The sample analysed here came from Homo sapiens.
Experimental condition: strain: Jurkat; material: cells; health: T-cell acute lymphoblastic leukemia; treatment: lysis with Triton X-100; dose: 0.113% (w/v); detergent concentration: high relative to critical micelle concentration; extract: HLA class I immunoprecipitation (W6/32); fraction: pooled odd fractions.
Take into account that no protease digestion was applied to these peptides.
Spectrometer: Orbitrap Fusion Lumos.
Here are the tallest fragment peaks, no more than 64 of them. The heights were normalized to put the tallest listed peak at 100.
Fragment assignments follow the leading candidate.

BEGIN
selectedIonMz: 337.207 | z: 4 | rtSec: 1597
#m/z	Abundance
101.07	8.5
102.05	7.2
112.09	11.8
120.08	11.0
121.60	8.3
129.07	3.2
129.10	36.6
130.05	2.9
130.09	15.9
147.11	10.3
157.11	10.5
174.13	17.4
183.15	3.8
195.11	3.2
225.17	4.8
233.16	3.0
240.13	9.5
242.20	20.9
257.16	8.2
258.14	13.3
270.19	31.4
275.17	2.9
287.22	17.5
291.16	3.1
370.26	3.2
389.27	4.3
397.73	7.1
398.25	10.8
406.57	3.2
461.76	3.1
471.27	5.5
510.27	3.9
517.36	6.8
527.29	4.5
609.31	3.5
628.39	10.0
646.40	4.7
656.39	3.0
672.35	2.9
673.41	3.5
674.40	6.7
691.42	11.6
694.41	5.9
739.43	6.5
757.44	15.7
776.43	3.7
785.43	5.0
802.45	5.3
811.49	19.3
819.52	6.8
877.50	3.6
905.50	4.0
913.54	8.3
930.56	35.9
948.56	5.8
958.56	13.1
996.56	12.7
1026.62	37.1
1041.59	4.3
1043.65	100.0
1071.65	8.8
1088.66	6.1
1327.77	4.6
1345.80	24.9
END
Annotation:
y1 +K	147.11
y2 +Q	275.17
y5 +RFI	691.42
y6 +K	819.52
y7 +E	948.56
b2 +RL	270.19
b3 +Q	398.25
b4 +E	527.29
b6 +KR	811.49
b7 +F	958.56
b8 +I	1071.65
y1-H2O	129.10
y1-NH3	130.09
y2-H2O	257.16
y2-NH3	258.14
y5-NH3	674.40
y7-H2O	930.56
b4-NH3	510.27
b6-NH3++	397.73
b7-NH3++	471.27
a2	242.20
a3	370.26
a8	1043.65
p	1345.80
Q immonium	101.07
E immonium	102.05
R-NH3 immonium	112.09
F immonium	120.08
Candidate: RLQEKRFIQK
How sure: 99%
Mods: none
Explained intensity: 64%
Bonds covered: 8 of 9
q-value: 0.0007
Protein: Abnormal spindle-like microcephaly-associated protein (ASPM, Q8IZT6)
Location: 3154-3163
Observed mass: 1344.799 Da
Stretches of unproven order: R1-L2